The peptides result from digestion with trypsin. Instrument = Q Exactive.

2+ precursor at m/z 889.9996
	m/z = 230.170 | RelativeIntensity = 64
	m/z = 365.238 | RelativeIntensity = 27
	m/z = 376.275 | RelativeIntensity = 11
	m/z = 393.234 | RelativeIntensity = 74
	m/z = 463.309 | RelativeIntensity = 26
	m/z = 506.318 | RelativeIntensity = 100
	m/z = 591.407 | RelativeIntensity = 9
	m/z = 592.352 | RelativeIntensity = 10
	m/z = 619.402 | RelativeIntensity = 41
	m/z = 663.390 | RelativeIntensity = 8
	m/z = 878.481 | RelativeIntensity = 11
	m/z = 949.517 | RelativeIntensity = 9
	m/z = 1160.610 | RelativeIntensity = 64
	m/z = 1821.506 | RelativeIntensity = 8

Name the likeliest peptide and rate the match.
[TMT6plex]-YLIPNASQAESK[TMT6plex]
Probability correct: 0.99
Runners-up: -

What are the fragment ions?
506.32 b2
393.23 b1
1160.61 y9
230.17 tag ion
619.40 b3
365.24 a1
463.31 y2
878.48 y6
376.28 y1
592.35 y3
949.52 y7
591.41 a3
663.39 y4

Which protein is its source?
14-3-3 protein beta/alpha-A (ywhaba, Q5PRD0), residues 104 to 115.

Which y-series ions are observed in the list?
y1, y2, y3, y4, y6, y7 and y9.